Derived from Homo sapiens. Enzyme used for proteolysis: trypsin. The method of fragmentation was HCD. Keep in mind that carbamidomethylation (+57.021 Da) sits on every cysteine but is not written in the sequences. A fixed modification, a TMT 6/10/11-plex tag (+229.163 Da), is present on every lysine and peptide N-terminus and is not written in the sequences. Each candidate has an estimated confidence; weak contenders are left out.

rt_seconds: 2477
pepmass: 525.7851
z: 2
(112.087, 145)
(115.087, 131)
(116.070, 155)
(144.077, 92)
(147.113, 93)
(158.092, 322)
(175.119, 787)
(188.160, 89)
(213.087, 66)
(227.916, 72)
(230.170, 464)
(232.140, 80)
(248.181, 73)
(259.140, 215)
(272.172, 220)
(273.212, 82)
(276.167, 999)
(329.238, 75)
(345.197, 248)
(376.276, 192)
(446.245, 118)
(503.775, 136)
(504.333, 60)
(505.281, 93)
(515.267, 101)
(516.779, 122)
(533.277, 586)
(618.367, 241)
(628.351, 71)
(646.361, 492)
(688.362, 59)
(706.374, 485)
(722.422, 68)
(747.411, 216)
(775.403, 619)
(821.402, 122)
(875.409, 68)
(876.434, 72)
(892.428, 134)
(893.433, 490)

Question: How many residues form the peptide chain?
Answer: Its length is 7 residues.

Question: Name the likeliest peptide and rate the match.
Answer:
1. DTSLETR - 99%

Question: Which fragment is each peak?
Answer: 276.167 y2 | 175.119 y1 | 775.403 b5 | 533.277 b3 | 646.361 b4 | 706.374 y6 | 230.170 cleaved tag | 158.092 y1-17 | 345.197 b1 | 618.367 a4 | 747.411 a5 | 259.140 y2-17 | 112.087 imm R-17 | 516.779 parent-18^2+ | 446.245 b2 | 515.267 b3-18 | 505.281 a3 | 628.351 b4-18 | 688.362 y6-18

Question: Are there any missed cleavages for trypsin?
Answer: No site was missed.

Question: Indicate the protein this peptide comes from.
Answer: Bifunctional purine biosynthesis protein ATIC (ATIC, P31939), residues 165 to 171.

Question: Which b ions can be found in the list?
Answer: b1, b2, b3, b4 and b5.